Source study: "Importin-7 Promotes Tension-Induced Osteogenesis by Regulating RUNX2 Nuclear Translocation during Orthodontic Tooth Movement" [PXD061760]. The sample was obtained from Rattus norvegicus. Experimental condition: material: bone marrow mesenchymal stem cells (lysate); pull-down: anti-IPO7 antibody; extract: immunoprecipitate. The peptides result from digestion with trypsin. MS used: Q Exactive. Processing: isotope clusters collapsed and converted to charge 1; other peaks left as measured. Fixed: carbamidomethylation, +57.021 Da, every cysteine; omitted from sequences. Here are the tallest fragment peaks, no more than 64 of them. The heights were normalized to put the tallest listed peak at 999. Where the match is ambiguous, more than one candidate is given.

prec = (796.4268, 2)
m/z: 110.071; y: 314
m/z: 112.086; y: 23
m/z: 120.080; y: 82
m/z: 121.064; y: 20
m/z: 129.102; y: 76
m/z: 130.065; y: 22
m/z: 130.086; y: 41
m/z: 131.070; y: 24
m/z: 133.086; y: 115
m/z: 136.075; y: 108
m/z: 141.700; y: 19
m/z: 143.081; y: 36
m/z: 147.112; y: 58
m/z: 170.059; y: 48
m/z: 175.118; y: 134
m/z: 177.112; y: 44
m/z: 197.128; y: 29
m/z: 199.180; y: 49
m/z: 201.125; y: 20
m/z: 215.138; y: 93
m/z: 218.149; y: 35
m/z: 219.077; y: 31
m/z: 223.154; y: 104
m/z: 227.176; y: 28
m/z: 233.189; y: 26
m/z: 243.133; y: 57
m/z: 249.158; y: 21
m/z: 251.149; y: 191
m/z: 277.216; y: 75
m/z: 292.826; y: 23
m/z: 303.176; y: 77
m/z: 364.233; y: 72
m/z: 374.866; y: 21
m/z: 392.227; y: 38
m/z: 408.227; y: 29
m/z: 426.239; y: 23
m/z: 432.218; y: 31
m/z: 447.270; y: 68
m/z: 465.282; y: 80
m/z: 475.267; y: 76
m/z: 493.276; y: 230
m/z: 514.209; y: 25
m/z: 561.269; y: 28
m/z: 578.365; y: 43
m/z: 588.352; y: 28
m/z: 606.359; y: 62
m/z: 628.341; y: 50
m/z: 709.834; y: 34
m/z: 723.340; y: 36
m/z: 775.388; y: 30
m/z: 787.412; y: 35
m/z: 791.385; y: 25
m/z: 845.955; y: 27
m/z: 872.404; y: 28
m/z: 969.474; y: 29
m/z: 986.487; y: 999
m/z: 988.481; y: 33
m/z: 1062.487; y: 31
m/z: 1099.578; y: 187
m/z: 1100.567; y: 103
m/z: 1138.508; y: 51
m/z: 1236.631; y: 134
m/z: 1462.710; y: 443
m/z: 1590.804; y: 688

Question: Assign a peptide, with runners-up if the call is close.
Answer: EILHLPNLTEEQR (almost certain)

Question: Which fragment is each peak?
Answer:
- 110.07: H immonium
- 112.09: R-NH3 immonium
- 175.12: y1
- 199.18: int IL-CO
- 215.14: a2
- 223.15: int LH-CO
- 227.18: int IL
- 243.13: b2
- 251.15: int LH
- 303.18: y2
- 364.23: int ILH
- 432.22: y3
- 465.28: a4
- 475.27: b4-H2O
- 493.28: b4
- 561.27: y4
- 578.37: a5
- 588.35: b5-H2O
- 606.36: b5
- 775.39: y6
- 787.41: precursor-H2O^2+
- 872.40: y7-NH3
- 969.47: y8-NH3
- 986.49: y8
- 1099.58: y9
- 1236.63: y10

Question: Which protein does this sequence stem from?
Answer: Immunoglobulin G-binding protein A (spa, P38507, Staphylococcus aureus), residues 284 to 296.

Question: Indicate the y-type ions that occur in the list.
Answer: y1, y2, y3, y4, y6, y8, y9 and y10.

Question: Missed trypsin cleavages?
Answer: None were missed.